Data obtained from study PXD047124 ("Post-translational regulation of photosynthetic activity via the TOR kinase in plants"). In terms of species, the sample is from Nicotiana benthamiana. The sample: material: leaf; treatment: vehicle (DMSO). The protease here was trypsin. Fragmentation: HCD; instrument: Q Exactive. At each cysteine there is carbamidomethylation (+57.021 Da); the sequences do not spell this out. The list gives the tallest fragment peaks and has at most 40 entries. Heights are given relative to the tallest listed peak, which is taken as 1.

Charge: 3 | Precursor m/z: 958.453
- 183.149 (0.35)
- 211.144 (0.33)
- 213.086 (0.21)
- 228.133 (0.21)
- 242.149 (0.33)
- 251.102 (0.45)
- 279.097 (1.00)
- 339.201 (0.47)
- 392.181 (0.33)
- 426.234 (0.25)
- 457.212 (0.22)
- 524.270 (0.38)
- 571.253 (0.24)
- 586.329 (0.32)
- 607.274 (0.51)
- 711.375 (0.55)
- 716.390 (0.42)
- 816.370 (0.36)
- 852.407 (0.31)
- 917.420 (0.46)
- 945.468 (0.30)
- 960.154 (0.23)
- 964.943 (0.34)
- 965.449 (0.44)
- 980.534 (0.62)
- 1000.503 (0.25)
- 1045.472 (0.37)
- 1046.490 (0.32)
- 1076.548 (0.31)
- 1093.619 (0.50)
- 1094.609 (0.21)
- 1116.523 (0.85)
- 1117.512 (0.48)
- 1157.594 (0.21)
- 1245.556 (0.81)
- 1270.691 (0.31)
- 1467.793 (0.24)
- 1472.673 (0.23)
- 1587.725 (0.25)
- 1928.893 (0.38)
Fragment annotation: 183.149 is internal PL-CO; 211.144 is internal PL; 228.133 is internal NL; 242.149 is internal LQ; 251.102 is a2; 279.097 is b2; 339.201 is internal PLQ; 392.181 is b3; 426.234 is internal LQSP; 457.212 is internal PLMD; 524.270 is y4; 571.253 is internal PLMDN; 607.274 is b5; 816.370 is y6; 917.420 is y7; 945.468 is b8; 964.943 is y16^2+; 965.449 is y16^2+ isotope; 1045.472 is y8; 1116.523 is y9; 1245.556 is y10; 1472.673 is y12; 1587.725 is y13; 1928.893 is y16
Match: DYLQSPLQPLMDNLEAQTYETFEK (99%)
Modifications: none
Chemical formula: C128H193N29O44S
Calculated monoisotopic mass: 2872.3477 Da
Intensity explained: 64%
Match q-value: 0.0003
Observed mass: 2872.337 Da
Residues whose order the peaks leave open: D1-Y2, Q4-S5, P6-Q8, P9-M11, N13-L14, Y19-E20, T21-K24